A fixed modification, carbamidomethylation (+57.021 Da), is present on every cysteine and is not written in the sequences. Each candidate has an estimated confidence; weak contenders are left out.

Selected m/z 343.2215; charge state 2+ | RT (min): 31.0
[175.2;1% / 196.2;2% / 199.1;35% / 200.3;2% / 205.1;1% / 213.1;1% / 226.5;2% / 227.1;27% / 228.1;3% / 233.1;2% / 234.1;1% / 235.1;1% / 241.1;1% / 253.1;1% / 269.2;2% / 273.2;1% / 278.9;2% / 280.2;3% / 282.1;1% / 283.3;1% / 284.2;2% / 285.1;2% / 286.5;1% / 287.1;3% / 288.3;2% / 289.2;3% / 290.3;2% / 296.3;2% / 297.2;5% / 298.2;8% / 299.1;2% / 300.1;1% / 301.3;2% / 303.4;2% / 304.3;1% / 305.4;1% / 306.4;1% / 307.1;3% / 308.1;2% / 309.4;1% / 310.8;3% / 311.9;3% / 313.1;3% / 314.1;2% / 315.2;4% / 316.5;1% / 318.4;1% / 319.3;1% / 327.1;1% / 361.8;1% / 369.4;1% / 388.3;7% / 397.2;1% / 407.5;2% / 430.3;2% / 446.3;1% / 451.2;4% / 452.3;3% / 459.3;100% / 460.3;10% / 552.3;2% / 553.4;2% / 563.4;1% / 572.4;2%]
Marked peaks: 459.3 -> y5; 199.1 -> a2; 227.1 -> b2; 460.3 -> y5 isotope; 298.2 -> b3; 388.3 -> y4; 280.2 -> b3-H2O
Assignment: ILAAAAR
Certainty: 0.65
Measured neutral mass: 684.428 Da

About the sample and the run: Digestion protease: trypsin. Acquisition was done on LTQ Orbitrap XL ETD. Expect fragment mass errors of up to 0.5 m/z.